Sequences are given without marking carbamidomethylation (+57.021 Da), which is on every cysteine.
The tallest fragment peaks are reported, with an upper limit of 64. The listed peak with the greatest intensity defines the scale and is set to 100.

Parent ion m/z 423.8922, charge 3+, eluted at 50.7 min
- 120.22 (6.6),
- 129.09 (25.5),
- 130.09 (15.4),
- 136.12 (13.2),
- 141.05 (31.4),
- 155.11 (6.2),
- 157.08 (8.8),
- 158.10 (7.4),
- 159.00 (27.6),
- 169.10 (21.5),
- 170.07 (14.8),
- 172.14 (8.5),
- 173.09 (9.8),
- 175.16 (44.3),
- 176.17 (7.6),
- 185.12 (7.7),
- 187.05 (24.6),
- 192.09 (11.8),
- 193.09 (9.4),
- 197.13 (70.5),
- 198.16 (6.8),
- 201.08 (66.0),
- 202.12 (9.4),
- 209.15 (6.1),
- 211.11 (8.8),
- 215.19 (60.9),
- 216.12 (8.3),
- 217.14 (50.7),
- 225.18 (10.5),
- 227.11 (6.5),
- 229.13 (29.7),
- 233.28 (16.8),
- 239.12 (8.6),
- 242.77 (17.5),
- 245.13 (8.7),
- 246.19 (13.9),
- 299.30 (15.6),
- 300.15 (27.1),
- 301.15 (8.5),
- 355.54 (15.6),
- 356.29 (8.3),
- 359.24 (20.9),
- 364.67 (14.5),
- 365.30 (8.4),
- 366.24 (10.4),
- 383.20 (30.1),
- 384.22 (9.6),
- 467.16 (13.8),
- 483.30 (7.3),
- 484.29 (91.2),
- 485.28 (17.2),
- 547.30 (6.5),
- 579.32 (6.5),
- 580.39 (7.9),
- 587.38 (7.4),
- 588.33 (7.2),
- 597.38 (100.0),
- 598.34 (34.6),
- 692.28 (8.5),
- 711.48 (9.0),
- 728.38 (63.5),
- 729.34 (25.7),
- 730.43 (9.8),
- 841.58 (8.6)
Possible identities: {"ELADIMLTHAR": 0.99}
Modifications: none
Molecular formula: C54H92N16O17S
Intensity explained: 49%
Backbone bonds with an ion: 7 of 10
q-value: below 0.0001
Source protein: Anthranilate phosphoribosyltransferase (trpD, A0R048)
Protein's organism: Mycolicibacterium smegmatis
Marked peaks: 175.16: y1, 246.19: y2, 383.20: y3, 192.09: y3^2, 484.29: y4, 242.77: y4^2, 597.38: y5, 299.30: y5^2, 728.38: y6, 364.67: y6^2, 841.58: y7, 157.08: y1-H2O, 229.13: y2-NH3, 366.24: y3-NH3, 579.32: y5-H2O, 580.39: y5-NH3, 225.18: b2-H2O, 215.19: a2, 384.22: y3+i, 485.28: y4+i, 598.34: y5+i, 729.34: y6+i

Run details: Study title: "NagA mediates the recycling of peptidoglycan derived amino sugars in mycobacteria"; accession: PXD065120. Sample from Mycolicibacterium smegmatis. Digestion: trypsin. The peptides were measured on Orbitrap Fusion. Expect fragment mass errors of up to 0.5 m/z.